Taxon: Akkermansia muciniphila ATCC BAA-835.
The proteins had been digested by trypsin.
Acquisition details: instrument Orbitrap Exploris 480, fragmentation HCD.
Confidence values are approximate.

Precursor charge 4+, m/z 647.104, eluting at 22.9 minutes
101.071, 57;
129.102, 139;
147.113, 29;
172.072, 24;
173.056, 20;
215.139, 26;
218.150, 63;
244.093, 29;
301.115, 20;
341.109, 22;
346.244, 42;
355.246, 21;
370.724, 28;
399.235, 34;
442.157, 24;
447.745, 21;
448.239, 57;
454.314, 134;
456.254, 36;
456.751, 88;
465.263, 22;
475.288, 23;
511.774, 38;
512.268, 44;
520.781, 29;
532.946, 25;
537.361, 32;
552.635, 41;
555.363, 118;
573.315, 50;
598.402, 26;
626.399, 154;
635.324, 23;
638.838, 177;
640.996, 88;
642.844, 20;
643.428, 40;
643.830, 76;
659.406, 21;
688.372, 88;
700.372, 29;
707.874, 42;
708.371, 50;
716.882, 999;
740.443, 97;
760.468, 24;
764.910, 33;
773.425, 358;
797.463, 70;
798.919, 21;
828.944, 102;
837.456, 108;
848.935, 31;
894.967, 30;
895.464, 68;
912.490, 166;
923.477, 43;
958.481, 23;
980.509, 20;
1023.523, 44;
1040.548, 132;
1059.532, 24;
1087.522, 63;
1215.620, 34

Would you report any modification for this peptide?
The answer is no.

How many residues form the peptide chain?
24 residues.

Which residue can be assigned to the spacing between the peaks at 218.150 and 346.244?
Taking the difference yields 128.094, in agreement with lysine (K), residue mass 128.095.

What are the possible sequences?
VRVVTANGDQLGVMNTRDALEKAK (0.99)

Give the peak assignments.
- y1, 147.113
- y2, 218.150
- y3, 346.244
- y4, 475.288
- y6, 659.406
- y10++, 573.315
- y11++, 638.838
- y12++, 688.372
- y13++, 716.882
- y14++, 773.425
- y15++, 837.456
- y16++, 894.967
- y17++, 923.477
- b3, 355.246
- b4, 454.314
- b5, 555.363
- b6, 626.399
- b7, 740.443
- b7++, 370.724
- b8, 797.463
- b8++, 399.235
- b9, 912.490
- b9++, 456.751
- b10, 1040.548
- b10++, 520.781
- y1-H2O, 129.102
- y13-H2O++, 707.874
- y13-NH3++, 708.371
- y14-NH3++, 764.910
- y15-NH3++, 828.944
- b9-NH3, 895.464
- b9-H2O++, 447.745
- b9-NH3++, 448.239
- b10-NH3, 1023.523
- b10-H2O++, 511.774
- b10-NH3++, 512.268
- a6, 598.402
- precursor-NH3++++, 642.844
- NG internal, 172.072
- GD internal, 173.056
- DQ internal, 244.093
- GDQ internal, 301.115
- RDAL internal, 456.254
- imm(Q), 101.071

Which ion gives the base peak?
The ion y13++ accounts for m/z 716.882: the last 13 residues (GVMNTRDALEKAK), charge 2+.

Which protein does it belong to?
Translation initiation factor IF-3 (infC, B2UMJ5), residues 32 to 55.

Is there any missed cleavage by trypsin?
The sequence shows 3: after R2, R17 and K22.

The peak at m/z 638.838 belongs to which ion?
The signal at m/z 638.838 corresponds to y11++, namely the last 11 residues (MNTRDALEKAK), charge 2+.